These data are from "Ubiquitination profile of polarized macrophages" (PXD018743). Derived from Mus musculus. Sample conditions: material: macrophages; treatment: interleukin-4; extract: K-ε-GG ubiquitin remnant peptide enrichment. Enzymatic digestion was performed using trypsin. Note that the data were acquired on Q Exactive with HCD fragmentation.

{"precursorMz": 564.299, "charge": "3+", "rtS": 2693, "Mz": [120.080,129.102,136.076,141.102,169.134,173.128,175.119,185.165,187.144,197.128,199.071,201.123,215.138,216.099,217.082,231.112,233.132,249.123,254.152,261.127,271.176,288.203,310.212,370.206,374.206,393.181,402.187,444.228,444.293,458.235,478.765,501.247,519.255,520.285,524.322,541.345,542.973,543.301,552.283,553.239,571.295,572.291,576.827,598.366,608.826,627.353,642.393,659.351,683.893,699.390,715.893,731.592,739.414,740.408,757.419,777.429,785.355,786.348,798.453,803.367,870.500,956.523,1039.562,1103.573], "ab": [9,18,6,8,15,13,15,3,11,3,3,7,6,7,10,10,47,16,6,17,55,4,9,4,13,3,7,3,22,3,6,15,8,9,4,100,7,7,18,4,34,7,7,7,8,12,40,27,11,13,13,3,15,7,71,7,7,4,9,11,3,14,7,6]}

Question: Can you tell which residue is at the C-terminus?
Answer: R, arginine.

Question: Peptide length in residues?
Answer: Length: 14 residues.

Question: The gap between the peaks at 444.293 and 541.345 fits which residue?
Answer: Taking the difference yields 97.052, in agreement with proline (P), residue mass 97.053.

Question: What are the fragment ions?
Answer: 175.119 y1+, 288.203 y2+, 444.293 y4+, 541.345 y5+, 271.176 y5++, 642.393 y6+, 757.419 y7+, 870.500 y8+, 543.301 y10++, 519.255 b3+, 524.322 y5-NH3+, 739.414 y7-H2O+, 370.206 y7-H2O++, 501.247 b3-H2O+, 803.367 b6-H2O+, 402.187 b6-H2O++, 249.123 a2+, 173.128 internal SI-CO, 199.071 internal DT-H2O, 201.123 internal SI, 216.099 internal SQ, 217.082 internal DT, 254.152 internal PGV, 458.235 internal K(+114.04)SQ, 120.080 immonium F

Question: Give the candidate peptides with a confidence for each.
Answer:
- EFK(+114.04)SQSIDTPGVIR - high, 99%
Probable co-eluting peptide: M(+15.99)LITIM(+15.99)GTVKPNANR/3 at m/z 564.30, with 261.127 b2+, 571.295 y5+, 699.390 y6+, 798.453 y7+, 956.523 y9+